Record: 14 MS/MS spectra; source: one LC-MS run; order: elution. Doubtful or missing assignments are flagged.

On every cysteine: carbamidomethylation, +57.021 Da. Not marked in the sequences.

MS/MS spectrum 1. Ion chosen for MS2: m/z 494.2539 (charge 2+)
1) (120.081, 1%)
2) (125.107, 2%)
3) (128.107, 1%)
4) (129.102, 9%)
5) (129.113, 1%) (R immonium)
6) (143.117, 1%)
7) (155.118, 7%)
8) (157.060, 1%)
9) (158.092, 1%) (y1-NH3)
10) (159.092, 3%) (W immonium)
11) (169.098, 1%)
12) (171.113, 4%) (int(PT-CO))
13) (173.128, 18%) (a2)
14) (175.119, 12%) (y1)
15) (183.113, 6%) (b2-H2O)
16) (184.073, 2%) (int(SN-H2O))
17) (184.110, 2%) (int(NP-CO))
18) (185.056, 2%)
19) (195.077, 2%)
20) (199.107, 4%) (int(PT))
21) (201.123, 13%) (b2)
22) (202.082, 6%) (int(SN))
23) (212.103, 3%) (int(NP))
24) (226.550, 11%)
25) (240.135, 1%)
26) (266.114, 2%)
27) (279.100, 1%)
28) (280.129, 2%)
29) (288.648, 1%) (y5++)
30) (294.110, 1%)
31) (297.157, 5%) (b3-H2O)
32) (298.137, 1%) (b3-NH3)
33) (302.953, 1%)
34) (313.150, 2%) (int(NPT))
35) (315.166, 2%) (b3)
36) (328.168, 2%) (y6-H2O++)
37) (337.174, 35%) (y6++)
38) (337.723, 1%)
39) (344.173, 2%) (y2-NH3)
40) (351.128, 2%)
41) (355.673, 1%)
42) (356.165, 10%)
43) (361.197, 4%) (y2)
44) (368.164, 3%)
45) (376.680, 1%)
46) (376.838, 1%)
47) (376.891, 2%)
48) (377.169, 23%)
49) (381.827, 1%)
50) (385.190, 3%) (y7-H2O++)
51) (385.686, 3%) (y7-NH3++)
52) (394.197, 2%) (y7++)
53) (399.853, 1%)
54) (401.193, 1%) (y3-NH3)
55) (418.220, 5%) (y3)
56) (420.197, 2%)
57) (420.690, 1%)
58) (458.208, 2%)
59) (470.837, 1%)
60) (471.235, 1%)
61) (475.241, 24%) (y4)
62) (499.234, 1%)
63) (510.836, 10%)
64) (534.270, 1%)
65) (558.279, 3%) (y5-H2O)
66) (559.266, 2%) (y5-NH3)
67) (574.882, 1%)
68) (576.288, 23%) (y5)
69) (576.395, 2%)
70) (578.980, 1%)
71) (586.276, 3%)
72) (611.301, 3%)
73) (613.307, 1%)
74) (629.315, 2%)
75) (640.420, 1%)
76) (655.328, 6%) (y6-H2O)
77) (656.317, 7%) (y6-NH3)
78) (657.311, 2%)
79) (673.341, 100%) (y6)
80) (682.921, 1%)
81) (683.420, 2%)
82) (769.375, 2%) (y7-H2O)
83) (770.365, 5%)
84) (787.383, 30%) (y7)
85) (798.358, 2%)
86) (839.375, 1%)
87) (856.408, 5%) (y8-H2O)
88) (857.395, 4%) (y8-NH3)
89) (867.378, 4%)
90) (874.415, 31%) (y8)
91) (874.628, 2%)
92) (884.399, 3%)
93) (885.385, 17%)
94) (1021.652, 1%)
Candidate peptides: {"LSNPTGGWR": "99%"}
Backbone bonds with an ion: 8 of 8

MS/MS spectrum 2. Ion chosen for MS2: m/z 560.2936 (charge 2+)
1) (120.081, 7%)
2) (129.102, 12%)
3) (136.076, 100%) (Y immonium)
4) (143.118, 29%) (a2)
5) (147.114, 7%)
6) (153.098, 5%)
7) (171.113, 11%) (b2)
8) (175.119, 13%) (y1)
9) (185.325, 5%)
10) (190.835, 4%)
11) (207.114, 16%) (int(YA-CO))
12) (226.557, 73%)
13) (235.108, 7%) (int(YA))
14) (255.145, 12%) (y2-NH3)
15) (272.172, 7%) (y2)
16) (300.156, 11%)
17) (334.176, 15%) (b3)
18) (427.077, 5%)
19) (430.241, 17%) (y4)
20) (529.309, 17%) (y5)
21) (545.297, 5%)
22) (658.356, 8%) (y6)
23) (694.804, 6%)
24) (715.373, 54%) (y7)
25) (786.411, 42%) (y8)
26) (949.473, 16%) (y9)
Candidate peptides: {"GLYAGEVGTPR": "99%"}
Backbone bonds with an ion: 8 of 10

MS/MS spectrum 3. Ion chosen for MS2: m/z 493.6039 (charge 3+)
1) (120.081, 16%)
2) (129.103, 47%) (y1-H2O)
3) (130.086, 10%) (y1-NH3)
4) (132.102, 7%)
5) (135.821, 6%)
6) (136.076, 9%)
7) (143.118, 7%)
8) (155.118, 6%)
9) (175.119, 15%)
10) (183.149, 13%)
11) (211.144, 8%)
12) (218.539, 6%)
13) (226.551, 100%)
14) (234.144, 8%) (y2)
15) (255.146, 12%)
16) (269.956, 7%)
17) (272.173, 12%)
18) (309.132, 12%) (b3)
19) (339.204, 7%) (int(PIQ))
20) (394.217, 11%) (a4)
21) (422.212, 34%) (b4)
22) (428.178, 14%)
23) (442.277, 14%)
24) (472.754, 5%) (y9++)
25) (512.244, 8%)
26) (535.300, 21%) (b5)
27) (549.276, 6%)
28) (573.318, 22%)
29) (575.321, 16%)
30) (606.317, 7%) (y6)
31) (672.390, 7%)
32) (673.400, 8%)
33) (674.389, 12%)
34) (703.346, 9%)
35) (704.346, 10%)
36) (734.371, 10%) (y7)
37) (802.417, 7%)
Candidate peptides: {"HGNIIPIQGDISSK": "90%"}
Backbone bonds with an ion: 6 of 13

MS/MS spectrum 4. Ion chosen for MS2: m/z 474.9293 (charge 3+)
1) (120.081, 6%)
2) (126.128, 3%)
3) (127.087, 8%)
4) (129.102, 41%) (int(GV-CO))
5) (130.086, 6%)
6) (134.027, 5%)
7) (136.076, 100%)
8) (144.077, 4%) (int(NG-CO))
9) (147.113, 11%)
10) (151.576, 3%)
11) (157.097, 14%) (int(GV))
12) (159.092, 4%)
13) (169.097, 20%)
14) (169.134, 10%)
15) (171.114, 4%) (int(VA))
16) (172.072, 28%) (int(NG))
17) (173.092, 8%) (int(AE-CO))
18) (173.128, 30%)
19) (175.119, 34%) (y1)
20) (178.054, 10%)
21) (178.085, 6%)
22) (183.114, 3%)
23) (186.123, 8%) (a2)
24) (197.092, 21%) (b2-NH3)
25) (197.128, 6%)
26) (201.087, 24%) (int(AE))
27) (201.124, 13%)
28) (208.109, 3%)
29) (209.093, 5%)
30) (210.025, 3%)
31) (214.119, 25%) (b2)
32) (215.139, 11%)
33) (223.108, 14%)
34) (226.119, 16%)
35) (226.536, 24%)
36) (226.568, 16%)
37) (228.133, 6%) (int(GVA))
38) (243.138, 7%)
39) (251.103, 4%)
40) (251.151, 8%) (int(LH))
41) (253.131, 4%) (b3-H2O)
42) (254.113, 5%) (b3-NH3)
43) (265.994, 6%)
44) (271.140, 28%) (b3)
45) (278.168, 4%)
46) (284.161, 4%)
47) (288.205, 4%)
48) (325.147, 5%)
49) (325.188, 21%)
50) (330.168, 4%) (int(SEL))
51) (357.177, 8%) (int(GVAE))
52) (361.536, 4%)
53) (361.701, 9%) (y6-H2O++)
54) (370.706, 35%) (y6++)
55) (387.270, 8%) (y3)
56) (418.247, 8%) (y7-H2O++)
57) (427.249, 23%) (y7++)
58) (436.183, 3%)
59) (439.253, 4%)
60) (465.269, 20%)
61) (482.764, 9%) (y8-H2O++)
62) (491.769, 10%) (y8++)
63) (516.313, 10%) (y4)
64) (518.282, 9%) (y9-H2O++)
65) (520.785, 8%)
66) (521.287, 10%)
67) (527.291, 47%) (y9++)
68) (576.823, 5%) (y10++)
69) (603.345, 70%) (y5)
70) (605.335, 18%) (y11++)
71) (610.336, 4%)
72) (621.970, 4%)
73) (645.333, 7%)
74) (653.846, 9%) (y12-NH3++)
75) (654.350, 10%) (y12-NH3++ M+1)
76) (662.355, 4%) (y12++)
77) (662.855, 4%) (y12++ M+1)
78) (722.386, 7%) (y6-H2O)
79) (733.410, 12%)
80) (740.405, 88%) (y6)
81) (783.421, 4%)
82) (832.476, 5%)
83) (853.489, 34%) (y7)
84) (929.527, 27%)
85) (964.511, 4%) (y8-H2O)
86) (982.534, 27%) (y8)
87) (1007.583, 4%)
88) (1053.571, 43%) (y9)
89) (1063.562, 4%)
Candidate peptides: {"VNGVAELHSELVR": "99%"}
Backbone bonds with an ion: 11 of 12

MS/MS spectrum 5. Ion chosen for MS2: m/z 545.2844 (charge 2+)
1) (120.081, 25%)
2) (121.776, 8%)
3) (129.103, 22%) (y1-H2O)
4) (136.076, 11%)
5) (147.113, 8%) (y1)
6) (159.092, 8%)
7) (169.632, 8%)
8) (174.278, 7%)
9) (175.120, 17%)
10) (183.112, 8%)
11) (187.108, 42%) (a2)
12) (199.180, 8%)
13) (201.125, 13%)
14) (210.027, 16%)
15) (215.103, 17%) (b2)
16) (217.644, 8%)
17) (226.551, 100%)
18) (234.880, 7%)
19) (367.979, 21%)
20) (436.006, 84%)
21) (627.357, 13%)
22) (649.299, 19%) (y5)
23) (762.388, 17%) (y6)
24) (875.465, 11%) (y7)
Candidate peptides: {"DVILDVCQK": "99%"}
Backbone bonds with an ion: 4 of 8

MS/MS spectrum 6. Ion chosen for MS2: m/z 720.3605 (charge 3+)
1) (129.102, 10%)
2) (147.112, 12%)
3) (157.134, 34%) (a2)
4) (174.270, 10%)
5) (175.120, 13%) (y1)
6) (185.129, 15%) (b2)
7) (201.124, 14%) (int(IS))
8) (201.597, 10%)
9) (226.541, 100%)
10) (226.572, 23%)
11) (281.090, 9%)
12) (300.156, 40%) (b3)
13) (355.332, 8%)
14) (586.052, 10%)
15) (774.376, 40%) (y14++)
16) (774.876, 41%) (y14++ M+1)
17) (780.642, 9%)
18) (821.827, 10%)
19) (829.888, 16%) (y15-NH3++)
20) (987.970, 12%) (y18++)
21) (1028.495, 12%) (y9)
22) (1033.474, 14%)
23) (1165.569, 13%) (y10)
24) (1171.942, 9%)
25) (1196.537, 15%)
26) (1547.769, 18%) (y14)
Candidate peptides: {"ALDIAQPDVAHCGGISELHR": "90%"}
Backbone bonds with an ion: 6 of 19

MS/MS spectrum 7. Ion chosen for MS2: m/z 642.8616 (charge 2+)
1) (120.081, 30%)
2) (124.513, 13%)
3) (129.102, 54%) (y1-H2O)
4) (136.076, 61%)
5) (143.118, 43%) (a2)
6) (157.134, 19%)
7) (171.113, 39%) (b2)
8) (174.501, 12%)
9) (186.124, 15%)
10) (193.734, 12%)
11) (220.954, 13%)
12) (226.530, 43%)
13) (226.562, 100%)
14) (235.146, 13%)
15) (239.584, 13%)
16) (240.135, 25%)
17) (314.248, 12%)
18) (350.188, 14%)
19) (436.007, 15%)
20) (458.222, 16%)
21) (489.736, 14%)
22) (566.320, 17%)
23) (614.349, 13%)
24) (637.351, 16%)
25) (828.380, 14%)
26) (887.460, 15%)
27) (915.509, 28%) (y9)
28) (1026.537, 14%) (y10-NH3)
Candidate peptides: {"AVAQGDILEAVAK": "60%"}

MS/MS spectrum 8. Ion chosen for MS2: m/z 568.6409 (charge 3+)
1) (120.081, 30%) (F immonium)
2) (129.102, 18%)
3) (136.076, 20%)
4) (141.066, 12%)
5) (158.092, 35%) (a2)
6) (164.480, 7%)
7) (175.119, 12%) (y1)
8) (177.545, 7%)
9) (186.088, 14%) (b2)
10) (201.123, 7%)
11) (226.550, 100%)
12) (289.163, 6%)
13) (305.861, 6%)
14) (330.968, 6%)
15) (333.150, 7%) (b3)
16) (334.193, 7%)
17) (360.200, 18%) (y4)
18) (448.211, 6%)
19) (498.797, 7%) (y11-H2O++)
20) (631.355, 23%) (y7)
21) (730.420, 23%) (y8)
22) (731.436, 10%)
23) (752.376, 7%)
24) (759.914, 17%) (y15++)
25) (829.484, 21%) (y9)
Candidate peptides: {"NAFDLEGKVVGTIGAGR": "90%"}
Backbone bonds with an ion: 7 of 16

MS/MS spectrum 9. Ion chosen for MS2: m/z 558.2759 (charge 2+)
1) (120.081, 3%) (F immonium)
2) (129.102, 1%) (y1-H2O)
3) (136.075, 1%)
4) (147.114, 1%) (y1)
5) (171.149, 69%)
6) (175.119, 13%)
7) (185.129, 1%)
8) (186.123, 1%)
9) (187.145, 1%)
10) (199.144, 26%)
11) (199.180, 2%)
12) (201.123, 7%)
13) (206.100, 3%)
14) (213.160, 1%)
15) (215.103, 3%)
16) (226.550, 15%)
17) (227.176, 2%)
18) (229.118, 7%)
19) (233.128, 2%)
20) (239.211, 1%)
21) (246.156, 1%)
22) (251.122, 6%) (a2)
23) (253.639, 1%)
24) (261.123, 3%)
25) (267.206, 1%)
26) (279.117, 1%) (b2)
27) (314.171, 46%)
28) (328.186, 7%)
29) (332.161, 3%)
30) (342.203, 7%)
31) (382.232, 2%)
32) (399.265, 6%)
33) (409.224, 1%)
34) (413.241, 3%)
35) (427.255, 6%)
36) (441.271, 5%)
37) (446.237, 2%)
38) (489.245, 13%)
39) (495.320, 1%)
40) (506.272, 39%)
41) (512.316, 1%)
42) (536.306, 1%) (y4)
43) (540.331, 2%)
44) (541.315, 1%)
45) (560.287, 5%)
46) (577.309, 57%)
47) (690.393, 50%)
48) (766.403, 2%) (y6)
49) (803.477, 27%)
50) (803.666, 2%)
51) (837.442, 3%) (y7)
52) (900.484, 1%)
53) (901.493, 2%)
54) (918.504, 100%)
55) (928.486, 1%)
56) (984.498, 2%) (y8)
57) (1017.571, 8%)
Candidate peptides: {"MFATEFELK": "90%"}
Backbone bonds with an ion: 5 of 8

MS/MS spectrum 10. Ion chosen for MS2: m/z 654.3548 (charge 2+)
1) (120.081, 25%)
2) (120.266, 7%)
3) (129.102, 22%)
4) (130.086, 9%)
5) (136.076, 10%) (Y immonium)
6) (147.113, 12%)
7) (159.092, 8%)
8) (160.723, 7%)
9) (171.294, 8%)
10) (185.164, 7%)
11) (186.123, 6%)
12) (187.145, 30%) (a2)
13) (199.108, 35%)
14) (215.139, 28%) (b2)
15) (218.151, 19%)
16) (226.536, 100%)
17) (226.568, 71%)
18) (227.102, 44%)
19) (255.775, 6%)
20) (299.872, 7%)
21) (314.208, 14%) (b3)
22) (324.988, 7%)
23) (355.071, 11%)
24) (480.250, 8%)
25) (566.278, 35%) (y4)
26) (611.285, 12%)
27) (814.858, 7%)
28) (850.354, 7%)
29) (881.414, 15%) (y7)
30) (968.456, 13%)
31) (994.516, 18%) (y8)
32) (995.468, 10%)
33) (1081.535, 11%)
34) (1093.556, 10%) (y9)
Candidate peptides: {"TLVLSIDPYMR": "90%"}
Backbone bonds with an ion: 4 of 10

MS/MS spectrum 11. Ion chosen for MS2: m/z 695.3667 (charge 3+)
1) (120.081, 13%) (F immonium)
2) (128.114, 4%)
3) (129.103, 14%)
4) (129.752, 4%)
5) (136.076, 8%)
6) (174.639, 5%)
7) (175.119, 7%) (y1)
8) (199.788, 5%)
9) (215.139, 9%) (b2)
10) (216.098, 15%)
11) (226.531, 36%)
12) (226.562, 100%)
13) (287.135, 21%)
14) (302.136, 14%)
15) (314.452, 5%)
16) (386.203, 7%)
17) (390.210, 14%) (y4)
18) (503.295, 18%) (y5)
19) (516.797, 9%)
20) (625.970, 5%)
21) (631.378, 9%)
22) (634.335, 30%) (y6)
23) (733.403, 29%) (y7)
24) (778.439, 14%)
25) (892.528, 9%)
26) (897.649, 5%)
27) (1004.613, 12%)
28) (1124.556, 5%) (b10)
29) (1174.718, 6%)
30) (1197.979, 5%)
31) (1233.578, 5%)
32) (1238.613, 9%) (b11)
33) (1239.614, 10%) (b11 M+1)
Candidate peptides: {"ITDFVKFDTGNIVMITGGR": "90%"}
Backbone bonds with an ion: 8 of 18
Probable co-eluting peptide: TNAVLLFGSIVQK (2+, m/z 695.41): 216.098 (b2), 287.135 (b3), 386.203 (b4), 631.378 (y6), 1004.613 (y9), 1174.718 (y11)

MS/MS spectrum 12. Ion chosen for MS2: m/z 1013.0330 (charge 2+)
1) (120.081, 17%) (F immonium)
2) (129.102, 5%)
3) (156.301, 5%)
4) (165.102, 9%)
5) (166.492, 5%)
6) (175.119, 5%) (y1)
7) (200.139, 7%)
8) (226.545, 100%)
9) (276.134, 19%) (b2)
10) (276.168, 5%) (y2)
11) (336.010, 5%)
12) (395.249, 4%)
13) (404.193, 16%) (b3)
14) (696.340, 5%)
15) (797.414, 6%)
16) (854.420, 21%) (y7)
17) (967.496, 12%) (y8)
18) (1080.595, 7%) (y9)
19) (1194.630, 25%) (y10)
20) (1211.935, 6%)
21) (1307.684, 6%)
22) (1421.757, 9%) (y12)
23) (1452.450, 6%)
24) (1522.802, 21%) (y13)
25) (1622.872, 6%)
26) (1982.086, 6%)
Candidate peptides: {"FQQVTNINLIGTFLCTR": "99%"}
Backbone bonds with an ion: 10 of 16

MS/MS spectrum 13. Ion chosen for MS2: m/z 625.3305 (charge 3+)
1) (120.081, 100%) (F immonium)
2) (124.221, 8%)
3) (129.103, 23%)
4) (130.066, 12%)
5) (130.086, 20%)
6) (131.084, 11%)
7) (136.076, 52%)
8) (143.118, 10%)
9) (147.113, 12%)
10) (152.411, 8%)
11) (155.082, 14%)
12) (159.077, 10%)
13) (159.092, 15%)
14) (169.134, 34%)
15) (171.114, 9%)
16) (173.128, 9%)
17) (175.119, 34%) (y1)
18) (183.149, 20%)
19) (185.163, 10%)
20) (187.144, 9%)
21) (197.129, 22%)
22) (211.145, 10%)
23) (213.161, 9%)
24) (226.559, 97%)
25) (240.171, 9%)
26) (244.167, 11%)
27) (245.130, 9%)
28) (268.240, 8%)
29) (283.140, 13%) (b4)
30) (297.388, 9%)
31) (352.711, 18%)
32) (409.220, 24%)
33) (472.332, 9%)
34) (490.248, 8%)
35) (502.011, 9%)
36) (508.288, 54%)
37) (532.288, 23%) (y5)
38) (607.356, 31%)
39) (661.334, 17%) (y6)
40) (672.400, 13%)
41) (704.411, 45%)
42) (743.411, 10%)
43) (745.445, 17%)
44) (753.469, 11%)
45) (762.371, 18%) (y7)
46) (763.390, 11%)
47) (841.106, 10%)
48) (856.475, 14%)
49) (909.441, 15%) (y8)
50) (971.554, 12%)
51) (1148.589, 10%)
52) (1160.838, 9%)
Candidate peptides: {"AGGPGQILSALFTEASAQR": "90%"}
Backbone bonds with an ion: 6 of 18

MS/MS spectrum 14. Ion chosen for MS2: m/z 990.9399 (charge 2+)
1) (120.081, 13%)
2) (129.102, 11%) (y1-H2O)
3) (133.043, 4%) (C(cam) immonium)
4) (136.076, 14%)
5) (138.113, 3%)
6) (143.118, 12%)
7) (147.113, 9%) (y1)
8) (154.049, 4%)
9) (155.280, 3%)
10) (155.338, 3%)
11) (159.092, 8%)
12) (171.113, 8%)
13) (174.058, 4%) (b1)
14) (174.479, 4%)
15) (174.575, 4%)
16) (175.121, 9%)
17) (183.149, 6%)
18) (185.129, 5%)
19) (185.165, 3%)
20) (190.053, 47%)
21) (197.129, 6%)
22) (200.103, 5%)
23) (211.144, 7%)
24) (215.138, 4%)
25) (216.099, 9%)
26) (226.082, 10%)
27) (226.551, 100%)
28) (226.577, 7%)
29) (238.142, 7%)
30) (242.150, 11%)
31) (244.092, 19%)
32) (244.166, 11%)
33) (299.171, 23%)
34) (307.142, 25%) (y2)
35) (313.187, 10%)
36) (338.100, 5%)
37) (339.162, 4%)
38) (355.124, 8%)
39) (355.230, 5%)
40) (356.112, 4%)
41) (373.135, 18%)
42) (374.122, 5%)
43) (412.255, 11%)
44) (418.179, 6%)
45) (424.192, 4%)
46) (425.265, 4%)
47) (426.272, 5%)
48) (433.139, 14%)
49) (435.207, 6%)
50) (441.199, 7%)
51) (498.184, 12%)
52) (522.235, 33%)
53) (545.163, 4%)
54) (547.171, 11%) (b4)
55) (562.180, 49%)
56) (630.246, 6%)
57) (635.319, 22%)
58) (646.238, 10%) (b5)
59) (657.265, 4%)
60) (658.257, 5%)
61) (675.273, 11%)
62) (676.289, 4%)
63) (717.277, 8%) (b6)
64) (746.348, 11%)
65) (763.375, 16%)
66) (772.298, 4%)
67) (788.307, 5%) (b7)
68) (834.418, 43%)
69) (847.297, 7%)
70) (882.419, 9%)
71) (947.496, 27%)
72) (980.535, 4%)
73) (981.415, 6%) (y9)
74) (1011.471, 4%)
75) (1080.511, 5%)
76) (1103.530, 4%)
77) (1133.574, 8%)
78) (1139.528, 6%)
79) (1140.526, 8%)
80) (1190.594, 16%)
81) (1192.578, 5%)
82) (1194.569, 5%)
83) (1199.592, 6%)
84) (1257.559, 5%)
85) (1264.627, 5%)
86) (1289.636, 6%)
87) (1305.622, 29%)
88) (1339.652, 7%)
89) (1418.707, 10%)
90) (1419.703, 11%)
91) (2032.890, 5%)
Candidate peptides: {"[Acetyl]-MEDEVAALVIDNGSGMCK": "90%"}
Backbone bonds with an ion: 8 of 17

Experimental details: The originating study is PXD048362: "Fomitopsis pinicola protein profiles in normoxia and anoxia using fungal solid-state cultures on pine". Source organism: Fomitopsis pinicola. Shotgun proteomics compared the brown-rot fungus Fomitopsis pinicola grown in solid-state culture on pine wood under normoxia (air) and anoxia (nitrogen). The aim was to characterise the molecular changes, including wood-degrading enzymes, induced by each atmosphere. Enzymatic digestion was performed using trypsin. The instrument in this experiment was Orbitrap Exploris 480.